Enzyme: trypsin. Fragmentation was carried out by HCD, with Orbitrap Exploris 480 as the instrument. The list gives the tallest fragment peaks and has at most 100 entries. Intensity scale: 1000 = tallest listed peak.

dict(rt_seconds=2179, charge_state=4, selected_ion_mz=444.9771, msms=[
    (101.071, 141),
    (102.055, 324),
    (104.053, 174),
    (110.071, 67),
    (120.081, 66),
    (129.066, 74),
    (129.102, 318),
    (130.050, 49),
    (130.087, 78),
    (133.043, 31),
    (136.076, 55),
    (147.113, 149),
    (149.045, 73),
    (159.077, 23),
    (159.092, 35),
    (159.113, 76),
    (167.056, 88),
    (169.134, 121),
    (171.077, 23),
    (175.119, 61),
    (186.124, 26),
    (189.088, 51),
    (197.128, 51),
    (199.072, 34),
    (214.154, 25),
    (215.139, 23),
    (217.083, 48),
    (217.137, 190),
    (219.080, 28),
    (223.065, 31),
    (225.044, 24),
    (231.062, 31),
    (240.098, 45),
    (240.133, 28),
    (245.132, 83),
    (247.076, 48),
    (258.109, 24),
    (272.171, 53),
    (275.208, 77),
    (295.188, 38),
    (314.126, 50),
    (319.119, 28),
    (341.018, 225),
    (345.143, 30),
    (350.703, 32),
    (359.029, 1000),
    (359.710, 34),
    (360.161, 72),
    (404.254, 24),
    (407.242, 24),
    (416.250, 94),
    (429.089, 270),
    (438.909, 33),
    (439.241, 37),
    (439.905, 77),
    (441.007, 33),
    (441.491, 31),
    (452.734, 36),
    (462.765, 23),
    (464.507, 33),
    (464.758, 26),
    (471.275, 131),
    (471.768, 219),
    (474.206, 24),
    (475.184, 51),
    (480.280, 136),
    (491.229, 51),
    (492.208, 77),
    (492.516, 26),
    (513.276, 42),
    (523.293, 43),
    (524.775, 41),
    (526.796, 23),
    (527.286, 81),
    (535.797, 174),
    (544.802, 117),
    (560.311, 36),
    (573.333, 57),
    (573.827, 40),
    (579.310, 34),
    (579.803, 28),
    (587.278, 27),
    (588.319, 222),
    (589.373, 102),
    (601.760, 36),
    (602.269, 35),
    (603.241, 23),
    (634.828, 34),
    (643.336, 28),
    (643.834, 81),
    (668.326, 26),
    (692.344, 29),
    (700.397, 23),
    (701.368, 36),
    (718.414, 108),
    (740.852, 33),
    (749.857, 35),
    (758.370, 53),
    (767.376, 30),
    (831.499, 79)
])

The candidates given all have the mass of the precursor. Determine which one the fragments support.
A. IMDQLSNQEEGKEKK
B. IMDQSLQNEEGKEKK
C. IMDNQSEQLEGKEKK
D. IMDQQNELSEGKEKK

C, namely IMDNQSEQLEGKEKK. How many b and y ions match? 10 for A, 10 for B, 17 for C and 10 for D.

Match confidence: 99%
Ions assigned: 101.071 [imm(Q)], 102.055 [imm(E)], 104.053 [imm(M)], 129.102 [y1-H2O+], 130.087 [y1-NH3+], 147.113 [y1+], 197.128 [y5+++], 217.137 [a2+], 245.132 [b2+], 275.208 [y2+], 295.188 [y5++], 345.143 [internal QSE], 350.703 [y6-H2O++], 359.710 [y6++], 360.161 [b3+], 404.254 [y3+], 407.242 [y7-H2O++], 416.250 [y7++], 471.275 [y8-H2O++], 471.768 [y8-NH3++], 474.206 [b4+], 480.280 [y8++], 535.797 [y9-H2O++], 544.802 [y9++], 579.310 [y10-H2O++], 579.803 [y10-NH3++], 588.319 [y10++], 589.373 [y5+], 602.269 [b5+], 643.336 [y11-H2O++], 643.834 [y11-NH3++], 700.397 [y6-H2O+], 718.414 [y6+], 758.370 [y13-NH3++], 831.499 [y7+]